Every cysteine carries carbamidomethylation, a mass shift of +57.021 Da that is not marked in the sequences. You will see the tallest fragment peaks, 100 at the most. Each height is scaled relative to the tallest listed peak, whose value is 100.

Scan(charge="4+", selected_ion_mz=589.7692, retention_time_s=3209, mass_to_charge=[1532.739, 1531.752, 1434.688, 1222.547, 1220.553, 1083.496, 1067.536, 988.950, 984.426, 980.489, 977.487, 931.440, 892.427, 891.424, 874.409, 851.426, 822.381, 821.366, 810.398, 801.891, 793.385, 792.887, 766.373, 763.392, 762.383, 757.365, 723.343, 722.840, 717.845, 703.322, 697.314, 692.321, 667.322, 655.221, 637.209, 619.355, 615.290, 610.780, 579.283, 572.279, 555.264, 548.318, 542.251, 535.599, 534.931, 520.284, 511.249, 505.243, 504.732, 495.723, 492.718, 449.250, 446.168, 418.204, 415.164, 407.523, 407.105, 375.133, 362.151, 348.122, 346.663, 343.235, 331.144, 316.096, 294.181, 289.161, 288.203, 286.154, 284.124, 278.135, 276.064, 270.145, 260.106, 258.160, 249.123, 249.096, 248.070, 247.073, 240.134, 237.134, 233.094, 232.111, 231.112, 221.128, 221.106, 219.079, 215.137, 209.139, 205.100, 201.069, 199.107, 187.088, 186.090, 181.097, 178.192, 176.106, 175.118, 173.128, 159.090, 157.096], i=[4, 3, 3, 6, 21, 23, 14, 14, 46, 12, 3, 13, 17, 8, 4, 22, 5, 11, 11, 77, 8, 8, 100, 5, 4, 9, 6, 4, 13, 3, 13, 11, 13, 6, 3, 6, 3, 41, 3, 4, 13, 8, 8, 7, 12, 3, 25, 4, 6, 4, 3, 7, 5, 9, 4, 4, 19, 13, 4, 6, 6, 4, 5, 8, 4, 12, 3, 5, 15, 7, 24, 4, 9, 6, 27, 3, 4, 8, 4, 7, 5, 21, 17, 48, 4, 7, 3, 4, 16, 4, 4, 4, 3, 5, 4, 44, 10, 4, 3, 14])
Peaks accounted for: {"y_12++": 766.373, "y_13++": 801.891, "a_2": 221.128, "y_7": 984.426, "y_9++": 610.780, "b_2": 249.123, "y_12+++": 511.249, "DC internal": 276.064, "y_8": 1083.496, "y_14++": 851.426, "CV-CO internal": 232.111, "y_9": 1220.553, "MDC internal": 407.105, "b_2-H2O": 231.112, "TM-CO internal": 205.100, "y_16++": 988.950, "y_4": 555.264, "y_10++": 667.322, "y_15++": 931.440, "y_11++": 717.845, "DCV internal": 375.133, "y_13+++": 534.931, "y_2": 289.161, "y_6": 821.366, "y_5": 692.321, "y_1": 175.118, "y_12-H2O++": 757.365, "CV internal": 260.106, "y_3": 418.204, "y_13-NH3++": 793.385, "y_8++": 542.251, "PTIHV internal": 548.318, "MD internal": 247.073, "y_13-H2O++": 792.887, "y_4++": 278.135, "MD-CO internal": 219.079, "HV internal": 237.134, "PTIH internal": 449.250, "TMD internal": 348.122, "b_5": 655.221, "y_5++": 346.663, "DCVA internal": 446.168, "TM internal": 233.094, "PT-H2O internal": 181.097, "CVA internal": 331.144, "HV-CO internal": 209.139, "y_9+++": 407.523, "PT internal": 199.107, "APT internal": 270.145, "DC-CO internal": 248.070, "b_3-H2O": 362.151, "y_17+++": 703.322, "b_5-H2O": 637.209, "y_7++": 492.718, "TI internal": 215.137, "y_11": 1434.688}
Proposed sequence: FTMDCVAPTIHVYEHHENR - 0.99
PTMs: only the fixed ones; Theoretical neutral mass: 2355.0525 Da; Mass error: -2.0 ppm; Intensity explained: 74%; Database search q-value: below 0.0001; Source protein: ER membrane protein complex subunit 8 (EMC8, O43402); Stretches of unproven order: F1-T2

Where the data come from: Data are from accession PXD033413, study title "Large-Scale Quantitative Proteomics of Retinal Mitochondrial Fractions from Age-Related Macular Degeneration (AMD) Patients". Organism(s): Homo sapiens. Recorded for this sample: material: retinal pigment epithelium, organelle-enriched fraction; clinical group: early AMD (Minnesota Grading System stage 2). Proteins were digested with trypsin. Spectrometer: Orbitrap Fusion Lumos.